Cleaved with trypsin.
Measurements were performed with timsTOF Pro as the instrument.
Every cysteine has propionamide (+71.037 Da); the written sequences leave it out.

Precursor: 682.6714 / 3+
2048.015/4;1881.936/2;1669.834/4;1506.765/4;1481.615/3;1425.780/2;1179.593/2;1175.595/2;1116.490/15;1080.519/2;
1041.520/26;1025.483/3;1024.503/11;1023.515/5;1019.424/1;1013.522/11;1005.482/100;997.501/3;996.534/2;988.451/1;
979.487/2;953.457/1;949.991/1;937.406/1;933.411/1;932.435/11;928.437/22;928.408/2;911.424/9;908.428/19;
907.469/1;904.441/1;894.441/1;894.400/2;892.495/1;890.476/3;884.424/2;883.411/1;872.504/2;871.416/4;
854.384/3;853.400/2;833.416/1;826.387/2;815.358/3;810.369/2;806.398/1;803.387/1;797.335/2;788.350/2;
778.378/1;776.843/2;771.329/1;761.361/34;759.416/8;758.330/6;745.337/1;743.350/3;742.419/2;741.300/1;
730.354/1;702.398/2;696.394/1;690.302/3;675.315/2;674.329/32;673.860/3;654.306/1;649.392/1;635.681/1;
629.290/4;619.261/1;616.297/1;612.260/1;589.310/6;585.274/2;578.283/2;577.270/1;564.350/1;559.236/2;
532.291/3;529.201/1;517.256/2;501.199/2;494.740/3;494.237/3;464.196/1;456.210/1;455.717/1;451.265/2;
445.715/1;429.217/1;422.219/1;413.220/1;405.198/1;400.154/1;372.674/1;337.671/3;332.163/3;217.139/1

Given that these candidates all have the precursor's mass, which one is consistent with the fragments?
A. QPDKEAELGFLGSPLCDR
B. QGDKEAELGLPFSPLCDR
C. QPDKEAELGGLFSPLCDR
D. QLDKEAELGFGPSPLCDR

QGDKEAELGLPFSPLCDR, candidate B. Number of matched b and y ions: 5 for A, 13 for B, 7 for C and 5 for D.

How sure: 99%
Fragment assignments:
- 1005.48: y8
- 761.36: y6
- 674.33: y5
- 1041.52: b10
- 928.44: b9
- 908.43: y7
- 1024.50: b10-NH3
- 1013.52: a10
- 758.33: b7
- 1023.52: b10-H2O
- 629.29: b6
- 871.42: b8
- 332.16: PFS internal
- 337.67: y5(2+)
- 494.74: y8-H2O(2+)+i
- 494.24: y8-H2O(2+)
- 743.35: y6-H2O
- 854.38: b8-NH3
- 853.40: b8-H2O
- 1175.60: y10
- 612.26: b6-NH3
- 577.27: y4
- 445.72: y7-H2O(2+)
- 988.45: y8-NH3
- 455.72: b9-H2O(2+)
- 464.20: y3
- 456.21: b9-NH3(2+)
- 372.67: y6-NH3(2+)
- 741.30: b7-NH3